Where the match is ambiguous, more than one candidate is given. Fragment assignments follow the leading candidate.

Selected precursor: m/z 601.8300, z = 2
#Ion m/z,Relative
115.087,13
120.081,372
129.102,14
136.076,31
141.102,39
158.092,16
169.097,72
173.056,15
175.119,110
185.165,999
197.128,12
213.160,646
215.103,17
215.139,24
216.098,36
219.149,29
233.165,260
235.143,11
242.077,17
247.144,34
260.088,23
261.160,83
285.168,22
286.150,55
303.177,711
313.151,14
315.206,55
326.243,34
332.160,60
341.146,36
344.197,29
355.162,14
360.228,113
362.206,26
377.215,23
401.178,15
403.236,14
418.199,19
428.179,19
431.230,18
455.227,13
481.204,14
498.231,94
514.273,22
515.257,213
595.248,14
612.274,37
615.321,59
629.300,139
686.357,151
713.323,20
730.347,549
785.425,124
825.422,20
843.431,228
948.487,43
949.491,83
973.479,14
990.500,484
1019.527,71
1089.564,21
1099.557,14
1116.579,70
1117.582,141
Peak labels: F immonium at 120.081, y1-NH3 at 158.092, y1 at 175.119, a2 at 185.165, internal IT-H2O at 197.128, b2 at 213.160, internal IT at 215.139, internal TN at 216.098, internal VF-CO at 219.149, internal FI-CO at 233.165, internal VF at 247.144, internal FI at 261.160, y2-H2O at 285.168, y2-NH3 at 286.150, y2 at 303.177, internal TNP at 313.151, internal PDQ at 341.146, internal FIT-H2O at 344.197, b3 at 360.228, internal FIT at 362.206, y3-NH3 at 401.178, internal TNPD at 428.179, y4-NH3 at 498.231, y4 at 515.257, y5-NH3 at 612.274, y5 at 629.300, y6-NH3 at 713.323, y6 at 730.347, y7-H2O at 825.422, y7 at 843.431, y8-NH3 at 973.479, y8 at 990.500, y9 at 1089.564
Assignment: LVFITNPDQR (0.99)
Modifications: none
Formula: C54H87N15O16
Calculated mass: 1201.6455 Da
Cleavages seen: 8 of 9
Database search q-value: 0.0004
Measured neutral mass: 1201.645 Da
Specificity: one end was not made by the enzyme
Residues the ladder does not order: P7-D8

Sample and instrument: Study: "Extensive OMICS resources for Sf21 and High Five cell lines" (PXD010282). Species in the dataset: Spodoptera frugiperda and Trichoplusia ni. The sample: strain: Sf21; material: cells; extract: tryptic peptides, high pH reversed-phase prefractionated; method: MaxQuant Andromeda peak list, HCD FTMS. The proteins had been digested by trypsin. The software merged each recognised isotope cluster into one peak at charge 1.